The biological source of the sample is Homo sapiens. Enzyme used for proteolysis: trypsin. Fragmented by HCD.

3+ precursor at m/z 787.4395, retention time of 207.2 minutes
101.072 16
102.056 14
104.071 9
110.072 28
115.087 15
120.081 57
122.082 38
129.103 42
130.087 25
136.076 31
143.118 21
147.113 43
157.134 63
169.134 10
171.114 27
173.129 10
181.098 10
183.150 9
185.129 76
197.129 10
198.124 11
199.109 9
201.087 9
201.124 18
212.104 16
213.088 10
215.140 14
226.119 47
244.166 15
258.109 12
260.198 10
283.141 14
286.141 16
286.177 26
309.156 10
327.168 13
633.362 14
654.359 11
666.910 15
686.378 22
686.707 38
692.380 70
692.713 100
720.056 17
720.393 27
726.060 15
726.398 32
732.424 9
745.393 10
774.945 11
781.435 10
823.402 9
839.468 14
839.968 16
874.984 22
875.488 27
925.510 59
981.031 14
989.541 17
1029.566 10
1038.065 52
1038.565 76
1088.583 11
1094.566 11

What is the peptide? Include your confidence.
ALTPQTAETDAIRFLVGTQSLK
Probability: 99%

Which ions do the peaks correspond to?
y1 = 147.113; y2 = 260.198; y6 = 633.362; y7 = 732.424; y12²⁺ = 666.910; y14²⁺ = 774.945; y15²⁺ = 839.468; y16²⁺ = 874.984; y17²⁺ = 925.510; y18²⁺ = 989.541; y19²⁺ = 1038.065; y19³⁺ = 692.380; y20²⁺ = 1088.583; y20³⁺ = 726.060; b2 = 185.129; b3 = 286.177; y1-H2O = 129.103; y1-NH3 = 130.087; y18-NH3²⁺ = 981.031; a2 = 157.134; precursor-H2O³⁺ = 781.435; internal-TPQ-H2O = 309.156; internal-TPQ = 327.168; Q immonium = 101.072; E immonium = 102.056; F immonium = 120.081; y19³⁺ iso1 = 692.713; y20³⁺ iso1 = 726.398; y15²⁺ iso1 = 839.968; y16²⁺ iso1 = 875.488; y19²⁺ iso1 = 1038.565